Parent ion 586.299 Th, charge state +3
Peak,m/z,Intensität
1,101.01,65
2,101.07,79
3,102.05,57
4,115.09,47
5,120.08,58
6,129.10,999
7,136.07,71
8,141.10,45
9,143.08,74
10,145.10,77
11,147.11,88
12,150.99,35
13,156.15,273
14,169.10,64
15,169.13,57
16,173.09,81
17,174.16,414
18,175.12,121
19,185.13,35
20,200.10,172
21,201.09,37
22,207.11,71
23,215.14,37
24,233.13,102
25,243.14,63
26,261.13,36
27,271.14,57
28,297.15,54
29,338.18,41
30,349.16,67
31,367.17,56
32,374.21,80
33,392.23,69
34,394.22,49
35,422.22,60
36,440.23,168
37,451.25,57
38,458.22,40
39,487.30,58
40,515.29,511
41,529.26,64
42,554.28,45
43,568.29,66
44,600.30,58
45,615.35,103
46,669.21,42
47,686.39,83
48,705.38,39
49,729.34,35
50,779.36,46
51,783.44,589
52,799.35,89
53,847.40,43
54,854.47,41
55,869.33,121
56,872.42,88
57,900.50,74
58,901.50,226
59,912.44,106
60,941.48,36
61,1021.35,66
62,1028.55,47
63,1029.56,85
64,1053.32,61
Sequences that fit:
1. TAADVAAESSAPAQLAQR: 0.99
Modified residues: none
Theoretical neutral mass: 1755.8751 Da
Intensity explained: 25%
Backbone bonds with an ion: 12 of 17
Source protein: Chromosomal replication initiator protein DnaA (dnaA, Q9KVX6)
Annotated peaks:
101.07 → imm(Q)
102.05 → imm(E)
145.10 → a2
173.09 → b2
175.12 → y1
297.15 → int. PAQ
374.21 → y3
392.23 → y7(2+)
458.22 → b5
487.30 → y4
529.26 → b6
600.30 → b7
615.35 → y5
686.39 → y6
729.34 → b8
783.44 → y7
854.47 → y8
1028.55 → y10

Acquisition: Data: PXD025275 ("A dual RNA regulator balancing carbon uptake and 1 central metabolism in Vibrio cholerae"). The analysed material came from Vibrio cholerae O1 biovar El Tor str. N16961. Co-immunoprecipitation proteomics to identify proteins binding the small protein VcdP in Vibrio cholerae. Wild-type cells carrying an empty vector control or a SPA-tagged VcdP over-expression plasmid were pulled down with anti-FLAG antibody, in three replicates each. Digestion of the proteins employed trypsin. For these measurements the instrument was Q Exactive Plus and fragmentation was done by HCD.